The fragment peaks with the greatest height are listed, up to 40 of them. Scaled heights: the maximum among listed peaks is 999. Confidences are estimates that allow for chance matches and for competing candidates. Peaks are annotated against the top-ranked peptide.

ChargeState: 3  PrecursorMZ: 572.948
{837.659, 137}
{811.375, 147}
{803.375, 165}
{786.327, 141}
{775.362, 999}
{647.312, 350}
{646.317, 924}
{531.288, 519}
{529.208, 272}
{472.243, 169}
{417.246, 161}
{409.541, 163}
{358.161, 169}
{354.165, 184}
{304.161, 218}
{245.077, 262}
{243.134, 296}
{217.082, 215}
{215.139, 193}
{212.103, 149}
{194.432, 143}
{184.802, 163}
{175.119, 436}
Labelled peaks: y1 (175.119) | y2 (304.161) | y3 (417.246) | y4 (531.288) | y5 (646.317) | y6 (775.362) | b2 (243.134) | b4 (472.243) | b3-NH3 (354.165) | a2 (215.139) | internal DE-CO (217.082) | internal DE (245.077) | internal LDE (358.161)
Shortlist:
* LEQTLDELEDNLER 99%
Chemical formula: C71H117N19O30
Share of listed intensity explained: 72%
Bonds covered: 8 of 13
Measured neutral mass: 1715.822 Da

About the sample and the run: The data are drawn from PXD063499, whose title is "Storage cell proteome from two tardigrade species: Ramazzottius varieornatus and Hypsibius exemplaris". Species in the dataset: Ramazzottius varieornatus and Hypsibius exemplaris. Enzyme: trypsin. MS/MS on Orbitrap Exploris 480, fragmentation by HCD.